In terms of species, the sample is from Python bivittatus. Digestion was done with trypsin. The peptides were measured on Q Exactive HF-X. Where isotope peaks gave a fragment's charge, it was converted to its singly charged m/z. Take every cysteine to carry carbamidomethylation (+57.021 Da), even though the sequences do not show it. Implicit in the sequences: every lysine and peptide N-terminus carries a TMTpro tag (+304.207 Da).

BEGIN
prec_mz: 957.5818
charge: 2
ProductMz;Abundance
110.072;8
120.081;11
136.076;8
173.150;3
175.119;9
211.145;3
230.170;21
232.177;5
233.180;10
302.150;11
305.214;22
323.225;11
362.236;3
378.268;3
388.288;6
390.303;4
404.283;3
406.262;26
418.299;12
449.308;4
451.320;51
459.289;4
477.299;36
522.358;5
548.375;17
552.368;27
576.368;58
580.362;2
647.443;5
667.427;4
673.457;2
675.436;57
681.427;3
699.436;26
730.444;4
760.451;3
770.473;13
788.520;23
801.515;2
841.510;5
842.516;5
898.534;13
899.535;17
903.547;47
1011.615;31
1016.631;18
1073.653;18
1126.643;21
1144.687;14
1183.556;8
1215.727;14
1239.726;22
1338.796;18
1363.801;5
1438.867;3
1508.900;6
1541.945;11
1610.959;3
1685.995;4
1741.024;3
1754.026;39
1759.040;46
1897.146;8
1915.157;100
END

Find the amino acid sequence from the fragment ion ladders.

A precursor at m/z 957.5818 with charge 2+ means a neutral mass of 1913.149 Da.

y-ion ladder, read starting at the C-terminus, from H2O plus a proton (19.018):
y1 451.320: +432.302 = K(+304.21)
y2 552.368: +101.048 = T
y3 699.436: +147.068 = F
y4 770.473: +71.037 = A
y5 841.510: +71.037 = A
y6 898.534: +57.024 = G
y7 1011.615: +113.081 = L/I
y8 1126.643: +115.028 = D
y9 1239.726: +113.083 = L/I
y10 1338.796: +99.070 = V
y12 1508.900: +170.104 = a gap, perhaps A + V, or G + L/I
Subtracting the last y ion from MH+: 405.26 = T with the terminal +304.21

The b series goes from the N-terminus, and its starting value is a proton (1.007):
b1 406.262: +405.255 = T with the terminal +304.21
b2 477.299: +71.037 = A
b3 576.368: +99.069 = V
b4 675.436: +99.068 = V
b5 788.520: +113.084 = L/I
b6 903.547: +115.027 = D
b7 1016.631: +113.084 = L/I
b8 1073.653: +57.022 = G
b9 1144.687: +71.034 = A
b10 1215.727: +71.040 = A
How far from the last b ion to MH+ minus water? 680.42 = unidentified residues

The peptide TAVVIDLGAAFTK is the match, with a theoretical mass of 1913.148 Da. The ladders do not distinguish L from I.

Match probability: 99%
Marked peaks:
120.081 → imm F
305.214 → tag ion
378.268 → a1
406.262 → b1
449.308 → a2
451.320 → y1
459.289 → b2-H2O
477.299 → b2
548.375 → a3
552.368 → y2
576.368 → b3
647.443 → a4
675.436 → b4
681.427 → y3-H2O
699.436 → y3
770.473 → y4
788.520 → b5
841.510 → y5
842.516 → y5 isotope
898.534 → y6
903.547 → b6
1011.615 → y7
1016.631 → b7
1073.653 → b8
1126.643 → y8
1144.687 → b9
1215.727 → b10
1239.726 → y9
1338.796 → y10
1508.900 → y12